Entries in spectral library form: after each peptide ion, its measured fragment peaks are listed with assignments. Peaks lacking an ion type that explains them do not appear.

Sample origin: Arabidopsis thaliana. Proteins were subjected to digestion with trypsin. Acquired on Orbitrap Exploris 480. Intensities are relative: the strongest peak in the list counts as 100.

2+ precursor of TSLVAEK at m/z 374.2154
129.1010 100 y1-H2O
147.1131 83 y1
161.0916 89 a2
189.0873 32 b2
258.1430 30 y2-H2O
276.1549 39 y2
347.1934 83 y3
446.2626 71 y4
559.3478 93 y5
646.3765 58 y6
Posterior probability: 99%

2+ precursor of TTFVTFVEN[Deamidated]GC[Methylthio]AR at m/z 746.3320
120.0807 83 immonium F
173.1279 3 int(VT-CO)
185.0923 19 b2-H2O
201.1245 6 int(VT)
203.1018 10 b2
247.1454 8 int(FV)
332.1627 55 b3-H2O
348.1928 8 int(TFV)
350.1714 16 b3
449.2439 5 b4
452.1747 57 y4
567.2009 33 y5
696.2444 45 y6
795.3145 43 y7
942.3817 50 y8
1043.4275 100 y9
1142.4968 37 y10
1289.5603 20 y11
Posterior probability: 99%